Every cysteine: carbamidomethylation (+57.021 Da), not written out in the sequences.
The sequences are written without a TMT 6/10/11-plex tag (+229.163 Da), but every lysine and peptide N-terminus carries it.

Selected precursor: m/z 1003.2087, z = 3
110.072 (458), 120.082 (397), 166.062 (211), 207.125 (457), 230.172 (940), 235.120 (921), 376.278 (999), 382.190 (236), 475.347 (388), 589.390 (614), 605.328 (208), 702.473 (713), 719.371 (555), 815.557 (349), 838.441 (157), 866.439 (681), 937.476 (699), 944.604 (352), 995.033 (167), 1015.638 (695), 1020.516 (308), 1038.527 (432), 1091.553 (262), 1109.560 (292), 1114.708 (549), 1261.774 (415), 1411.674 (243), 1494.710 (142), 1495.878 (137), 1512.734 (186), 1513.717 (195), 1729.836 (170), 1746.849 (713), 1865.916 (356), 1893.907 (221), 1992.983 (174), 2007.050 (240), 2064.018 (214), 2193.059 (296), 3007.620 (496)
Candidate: GNGFNFATAGTGSTPHFVAEILNVK, probability 0.99
Modified residues: only the fixed ones; Chemical formula: C131[13C]8H213N33[15N]2O39; Mass error: +2.4 ppm; Matched intensity: 94%; Cleavages seen: 17 of 24; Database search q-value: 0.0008; Precursor neutral mass: 3006.604 Da
Marked peaks: 110.072 -> imm. H, 120.082 -> imm. F, 207.125 -> PH-CO internal, 230.172 -> intact tag, 235.120 -> PH internal, 376.278 -> y1, 382.190 -> PHF internal, 475.347 -> y2, 589.390 -> y3, 605.328 -> b4, 702.473 -> y4, 719.371 -> b5, 815.557 -> y5, 838.441 -> a6, 866.439 -> b6, 937.476 -> b7, 944.604 -> y6, 1015.638 -> y7, 1020.516 -> b8-H2O, 1038.527 -> b8, 1091.553 -> b9-H2O, 1109.560 -> b9, 1114.708 -> y8, 1261.774 -> y9, 1411.674 -> b13, 1494.710 -> b14-H2O, 1495.878 -> y11, 1512.734 -> b14, 1746.849 -> b16, 1865.916 -> a17, 1893.907 -> b17, 1992.983 -> b18, 2064.018 -> b19, 2193.059 -> b20, 3007.620 -> p

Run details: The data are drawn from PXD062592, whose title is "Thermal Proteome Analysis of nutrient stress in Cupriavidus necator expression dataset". Material from Cupriavidus necator H16 was analysed. Recorded for this sample: strain: H16; material: cells. The protease used was trypsin. Instrument of acquisition: Q Exactive. Where isotope peaks gave a fragment's charge, it was converted to its singly charged m/z.